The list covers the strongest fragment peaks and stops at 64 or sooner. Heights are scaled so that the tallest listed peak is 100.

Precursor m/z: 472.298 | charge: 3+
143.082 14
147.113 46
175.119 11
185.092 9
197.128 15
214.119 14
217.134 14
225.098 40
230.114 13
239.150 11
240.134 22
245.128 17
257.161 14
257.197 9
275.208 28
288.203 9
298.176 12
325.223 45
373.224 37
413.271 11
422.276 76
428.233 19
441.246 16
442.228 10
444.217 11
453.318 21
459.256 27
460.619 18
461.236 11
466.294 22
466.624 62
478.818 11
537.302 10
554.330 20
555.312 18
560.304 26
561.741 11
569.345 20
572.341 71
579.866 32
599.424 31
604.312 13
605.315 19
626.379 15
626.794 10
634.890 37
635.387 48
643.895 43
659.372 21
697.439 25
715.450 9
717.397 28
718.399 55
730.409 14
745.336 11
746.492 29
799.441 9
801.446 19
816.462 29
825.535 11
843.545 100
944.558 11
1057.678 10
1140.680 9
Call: KQTTLPFKPVKK, 0.99
Modified residues: none | Formula: C67H115N17O16 | Calculated monoisotopic mass: 1413.8708 Da | Matched intensity: 71% | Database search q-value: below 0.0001 | Protein: DNA topoisomerase 2-alpha (Top2a, Q01320) | Protein positions: 1272-1283 | Organism: Mus musculus | Residues the ladder does not order: P9-V10
Explained peaks:
143.082 14 ?
147.113 46 y1
175.119 11 ?
185.092 9 ?
197.128 15 internal PV
214.119 14 ?
217.134 14 internal PF-CO
225.098 40 ?
230.114 13 internal QT
239.150 11 b2-H2O
240.134 22 b2-NH3
245.128 17 internal PF
257.161 14 b2
257.197 9 y2-H2O
275.208 28 y2
288.203 9 ?
298.176 12 ?
325.223 45 internal KPV
373.224 37 internal PFK
413.271 11 ?
422.276 76 y7^2
428.233 19 ?
441.246 16 b4-H2O
442.228 10 b4-NH3
444.217 11 ?
453.318 21 y4-H2O
459.256 27 b4
460.619 18 ?
461.236 11 ?
466.294 22 precursor-H2O^3
466.624 62 precursor-NH3^3
478.818 11 y8^2
537.302 10 ?
554.330 20 b5-H2O
555.312 18 b5-NH3
560.304 26 ?
561.741 11 ?
569.345 20 internal PFKPV
572.341 71 b5
579.866 32 y10^2
599.424 31 y5
604.312 13 ?
605.315 19 ?
626.379 15 b11-NH3^2
626.794 10 ?
634.890 37 b11^2
635.387 48 y11-NH3^2
643.895 43 y11^2
659.372 21 ?
697.439 25 internal PFKPVK
715.450 9 ?
717.397 28 ?
718.399 55 ?
730.409 14 ?
745.336 11 ?
746.492 29 y6
799.441 9 b7-NH3
801.446 19 ?
816.462 29 b7
825.535 11 ?
843.545 100 y7
944.558 11 b8
1057.678 10 y9
1140.680 9 b10

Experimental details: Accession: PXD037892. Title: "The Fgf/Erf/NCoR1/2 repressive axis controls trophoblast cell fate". The sample was sourced from Mus musculus. The study asks how Fgf/Erk signalling inhibition in mouse trophoblast stem cells turns the repressor Erf into a partner of the NCoR1/2 co-repressor complex to drive differentiation. Flag-tagged Erf or Tbl1x was pulled down from nuclear extracts of PD0325901-treated cells and interactors were identified by mass spectrometry. These two runs are Tbl1x-3xFlag pull-downs after PD treatment. The sample: strain: TSGFP trophoblast stem cell line; material: trophoblast stem cells; genotype: Tbl1x-3xFlag overexpression; treatment: PD0325901; dose: 3 µM; extract: anti-FLAG co-immunoprecipitation of nuclear extract, on-bead digest; method: Orbitrap Fusion Lumos. The protease here was trypsin. Fragmentation used: HCD.